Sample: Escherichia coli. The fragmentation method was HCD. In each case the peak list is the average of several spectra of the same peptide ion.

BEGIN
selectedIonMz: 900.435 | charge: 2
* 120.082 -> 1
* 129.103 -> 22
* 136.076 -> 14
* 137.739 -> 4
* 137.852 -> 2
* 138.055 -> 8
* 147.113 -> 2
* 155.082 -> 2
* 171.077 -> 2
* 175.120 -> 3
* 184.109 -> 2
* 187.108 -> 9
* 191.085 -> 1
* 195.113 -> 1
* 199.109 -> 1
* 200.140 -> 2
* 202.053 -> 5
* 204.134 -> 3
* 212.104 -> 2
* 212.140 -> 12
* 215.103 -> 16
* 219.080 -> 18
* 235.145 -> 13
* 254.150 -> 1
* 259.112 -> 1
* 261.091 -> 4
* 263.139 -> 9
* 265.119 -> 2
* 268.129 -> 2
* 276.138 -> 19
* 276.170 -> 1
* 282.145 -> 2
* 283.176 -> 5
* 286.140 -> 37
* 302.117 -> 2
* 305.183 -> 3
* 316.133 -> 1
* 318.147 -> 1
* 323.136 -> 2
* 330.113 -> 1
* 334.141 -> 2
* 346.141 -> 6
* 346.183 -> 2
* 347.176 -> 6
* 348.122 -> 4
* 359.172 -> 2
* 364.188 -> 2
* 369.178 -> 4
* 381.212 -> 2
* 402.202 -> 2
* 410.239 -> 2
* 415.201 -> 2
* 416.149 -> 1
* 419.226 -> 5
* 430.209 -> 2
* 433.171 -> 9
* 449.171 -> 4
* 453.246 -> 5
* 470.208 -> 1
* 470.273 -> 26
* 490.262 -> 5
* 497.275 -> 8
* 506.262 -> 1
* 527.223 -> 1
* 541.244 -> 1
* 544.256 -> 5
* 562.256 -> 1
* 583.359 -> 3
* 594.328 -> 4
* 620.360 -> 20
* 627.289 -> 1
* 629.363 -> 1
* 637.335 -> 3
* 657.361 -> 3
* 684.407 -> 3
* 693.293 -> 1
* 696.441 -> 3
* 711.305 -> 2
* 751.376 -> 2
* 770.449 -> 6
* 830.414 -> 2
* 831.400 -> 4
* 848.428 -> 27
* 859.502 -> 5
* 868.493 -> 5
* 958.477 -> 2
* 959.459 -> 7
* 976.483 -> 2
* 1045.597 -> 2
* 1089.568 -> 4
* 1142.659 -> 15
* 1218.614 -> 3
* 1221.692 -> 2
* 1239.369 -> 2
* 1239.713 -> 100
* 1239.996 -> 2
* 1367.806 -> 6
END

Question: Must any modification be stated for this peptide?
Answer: No modification to report.

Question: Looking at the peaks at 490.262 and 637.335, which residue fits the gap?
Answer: The residue matching the gap of 147.073 is phenylalanine (F), residue mass 147.068.

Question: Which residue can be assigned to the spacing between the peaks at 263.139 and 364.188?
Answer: The gap is 101.049, which matches threonine (T), residue mass 101.048.

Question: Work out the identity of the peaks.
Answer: 147.113: y1, 204.134: y2, 305.183: y3, 419.226: y4, 490.262: y5, 637.335: y6, 751.376: y7, 848.428: y8, 976.483: y9, 1089.568: y10, 1218.614: y11, 263.139: b2, 364.188: b3, 711.305: b6, 129.103: y1-H2O, 187.108: y2-NH3, 402.202: y4-NH3, 830.414: y8-H2O, 831.400: y8-NH3, 958.477: y9-H2O, 959.459: y9-NH3, 693.293: b6-H2O, 235.145: a2, 330.113: int SME-H2O, 348.122: int SME, 359.172: int PNF, 430.209: int PNFA, 449.171: int TSME, 453.246: int IQPN, 544.256: int PNFAN, 120.082: imm F, 136.076: imm Y

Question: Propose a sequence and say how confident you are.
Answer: VYTSMEIQPNFANTGK
Reliability: confident